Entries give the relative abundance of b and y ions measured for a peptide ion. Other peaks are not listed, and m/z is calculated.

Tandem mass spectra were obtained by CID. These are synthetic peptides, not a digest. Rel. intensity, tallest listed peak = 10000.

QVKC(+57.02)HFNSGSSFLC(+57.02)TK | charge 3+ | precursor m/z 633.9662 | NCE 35
1247.573 : 240 <y11>
1100.504 : 3691 <y10>
1058.484 : 56 <b9>
1001.462 : 900 <b8>
986.461 : 4790 <y9>
914.430 : 101 <b7>
899.429 : 3792 <y8>
886.416 : 495 <y15²⁺>
877.393 : 1422 <b15²⁺>
842.408 : 2712 <y7>
836.882 : 6577 <y14²⁺>
826.869 : 1338 <b14²⁺>
800.387 : 473 <b6>
772.835 : 2505 <y13²⁺>
755.376 : 3894 <y6>
692.819 : 1282 <y12²⁺>
690.312 : 228 <b12²⁺>
668.344 : 2390 <y5>
653.319 : 1111 <b5>
624.290 : 10000 <y11²⁺>
573.261 : 989 <b10²⁺>
550.756 : 868 <y10²⁺>
529.745 : 756 <b9²⁺>
521.275 : 3235 <y4>
516.260 : 723 <b4>
501.235 : 1024 <b8²⁺>
457.719 : 1006 <b7²⁺>
450.218 : 293 <y8²⁺>
421.707 : 227 <y7²⁺>
408.191 : 1503 <y3>
400.697 : 378 <b6²⁺>
356.229 : 316 <b3>
327.163 : 313 <b5²⁺>
261.141 : 106 <y4²⁺>
248.160 : 830 <y2>
228.134 : 325 <b2>

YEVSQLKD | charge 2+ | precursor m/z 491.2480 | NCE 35
848.451 : 504 <b7>
818.425 : 560 <y7>
720.356 : 1742 <b6>
689.383 : 10000 <y6>
607.272 : 378 <b5>
590.314 : 3674 <y5>
503.282 : 292 <y4>
479.214 : 192 <b4>
424.729 : 1547 <b7²⁺>
409.716 : 14 <y7²⁺>
392.182 : 1156 <b3>
375.224 : 620 <y3>
345.195 : 73 <y6²⁺>
295.661 : 8 <y5²⁺>
293.113 : 6587 <b2>
262.140 : 736 <y2>
252.145 : 8 <y4²⁺>

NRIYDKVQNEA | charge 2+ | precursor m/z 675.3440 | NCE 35
1131.591 : 343 <b9>
1079.537 : 867 <y9>
1017.548 : 3611 <b8>
966.453 : 215 <y8>
889.489 : 4705 <b7>
803.389 : 1063 <y7>
790.421 : 2349 <b6>
688.362 : 3757 <y6>
662.326 : 6943 <b5>
630.820 : 10000 <b10²⁺>
618.323 : 1089 <y10²⁺>
566.299 : 2952 <b9²⁺>
560.267 : 1732 <y5>
547.299 : 3337 <b4>
540.272 : 260 <y9²⁺>
509.277 : 2098 <b8²⁺>
461.199 : 1174 <y4>
445.248 : 347 <b7²⁺>
402.198 : 183 <y7²⁺>
384.235 : 1442 <b3>
333.140 : 1219 <y3>
271.151 : 769 <b2>
219.098 : 197 <y2>

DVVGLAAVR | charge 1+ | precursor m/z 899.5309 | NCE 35
784.504 : 10000 <y8>
725.419 : 183 <b8>
685.436 : 351 <y7>
626.351 : 861 <b7>
586.367 : 240 <y6>
555.314 : 457 <b6>
529.346 : 138 <y5>
484.277 : 297 <b5>
416.262 : 121 <y4>
371.193 : 312 <b4>
345.224 : 79 <y3>
314.171 : 60 <b3>
274.187 : 44 <y2>

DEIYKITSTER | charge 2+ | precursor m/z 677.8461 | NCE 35
1180.573 : 338 <b10>
1110.615 : 558 <y9>
1051.531 : 55 <b9>
997.531 : 5957 <y8>
950.483 : 97 <b8>
863.451 : 861 <b7>
834.468 : 5654 <y7>
762.403 : 2517 <b6>
706.373 : 10000 <y6>
649.319 : 430 <b5>
620.333 : 4438 <y10²⁺>
593.289 : 7583 <y5>
555.811 : 3418 <y9²⁺>
521.224 : 1048 <b4>
499.269 : 2185 <y8²⁺>
492.241 : 1943 <y4>
432.229 : 19 <b7²⁺>
417.738 : 742 <y7²⁺>
405.209 : 905 <y3>
358.161 : 2844 <b3>
325.163 : 5 <b5²⁺>
304.162 : 73 <y2>
297.148 : 8 <y5²⁺>
245.077 : 2472 <b2>

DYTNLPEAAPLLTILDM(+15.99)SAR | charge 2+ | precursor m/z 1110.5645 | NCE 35
1974.973 : 81 <b18>
1942.031 : 25 <y18>
1887.941 : 129 <b17>
1740.905 : 241 <b16>
1726.941 : 234 <y16>
1625.879 : 1143 <b15>
1613.857 : 8838 <y15>
1516.804 : 447 <y14>
1512.794 : 728 <b14>
1399.710 : 428 <b13>
1387.761 : 1356 <y13>
1316.724 : 3921 <y12>
1298.663 : 1356 <b12>
1245.687 : 10000 <y11>
1185.579 : 513 <b11>
1148.634 : 441 <y10>
1072.495 : 919 <b10>
1053.051 : 1027 <y19²⁺>
1035.550 : 1310 <y9>
975.442 : 7935 <b9>
971.519 : 1046 <y18²⁺>
922.466 : 2561 <y8>
920.995 : 648 <y17²⁺>
904.405 : 944 <b8>
833.368 : 317 <b7>
821.419 : 1285 <y7>
807.432 : 1179 <y15²⁺>
758.906 : 100 <y14²⁺>
708.334 : 1779 <y6>
704.325 : 227 <b6>
694.384 : 118 <y13²⁺>
623.347 : 63 <y11²⁺>
607.272 : 2137 <b5>
595.250 : 1390 <y5>
494.188 : 564 <b4>
480.223 : 365 <y4>
380.145 : 51 <b3>
333.188 : 68 <y3>

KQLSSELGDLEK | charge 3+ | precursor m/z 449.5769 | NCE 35
1071.568 : 6 <b10>
958.484 : 16 <b9>
890.447 : 18 <y8>
843.457 : 11 <b8>
803.415 : 101 <y7>
786.436 : 98 <b7>
674.372 : 4260 <y6>
673.352 : 4224 <b6>
609.814 : 74 <y11²⁺>
600.809 : 538 <b11²⁺>
561.288 : 10000 <y5>
544.309 : 721 <b5>
536.288 : 161 <b10²⁺>
504.266 : 754 <y4>
489.243 : 357 <y9²⁺>
479.746 : 286 <b9²⁺>
457.277 : 441 <b4>
422.232 : 934 <b8²⁺>
402.211 : 347 <y7²⁺>
393.721 : 6836 <b7²⁺>
389.239 : 278 <y3>
370.245 : 743 <b3>
337.690 : 4404 <y6²⁺>
281.148 : 207 <y5²⁺>
276.155 : 157 <y2>
272.658 : 89 <b5²⁺>
257.161 : 49 <b2>
229.142 : 62 <b4²⁺>
185.626 : 61 <b3²⁺>
147.113 : 189 <y1>
129.084 : 152 <b2²⁺>

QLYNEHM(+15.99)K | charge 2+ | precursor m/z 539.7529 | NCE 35
950.440 : 2830 <y7>
932.393 : 3821 <b7>
837.356 : 7871 <y6>
785.358 : 1804 <b6>
674.293 : 10000 <y5>
648.299 : 745 <b5>
560.250 : 1172 <y4>
466.700 : 2727 <b7²⁺>
431.207 : 4067 <y3>
419.182 : 1469 <y6²⁺>
393.182 : 5596 <b6²⁺>
294.148 : 4868 <y2>
242.150 : 3818 <b2>

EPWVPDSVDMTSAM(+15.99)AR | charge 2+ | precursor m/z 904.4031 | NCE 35
1633.687 : 68 <b15>
1581.704 : 45 <y14>
1562.650 : 9 <b14>
1415.615 : 6 <b13>
1395.624 : 213 <y13>
1296.556 : 10000 <y12>
1257.546 : 49 <b11>
1199.503 : 166 <y11>
1156.498 : 71 <b10>
1084.476 : 482 <y10>
1025.457 : 124 <b9>
997.444 : 242 <y9>
910.430 : 18 <b8>
898.376 : 312 <y8>
811.362 : 134 <b7>
791.355 : 426 <y14²⁺>
783.349 : 612 <y7>
724.330 : 53 <b6>
698.316 : 799 <y13²⁺>
652.308 : 509 <y6>
648.782 : 1525 <y12²⁺>
609.303 : 69 <b5>
600.255 : 56 <y11²⁺>
551.261 : 526 <y5>
512.250 : 819 <b4>
499.226 : 19 <y9²⁺>
464.229 : 160 <y4>
413.182 : 146 <b3>
393.191 : 169 <y3>

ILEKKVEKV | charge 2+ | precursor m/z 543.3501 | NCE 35
972.609 : 123 <y8>
968.614 : 10 <b8>
859.525 : 2394 <y7>
840.519 : 1171 <b7>
730.482 : 1059 <y6>
711.476 : 398 <b6>
612.408 : 296 <b5>
602.387 : 662 <y5>
486.808 : 2164 <y8²⁺>
484.811 : 10000 <b8²⁺>
484.313 : 287 <b4>
474.292 : 387 <y4>
430.266 : 732 <y7²⁺>
375.224 : 196 <y3>
365.745 : 165 <y6²⁺>
356.242 : 290 <b6²⁺>
356.218 : 290 <b3>
301.697 : 10 <y5²⁺>
246.181 : 498 <y2>
242.660 : 73 <b4²⁺>
227.175 : 867 <b2>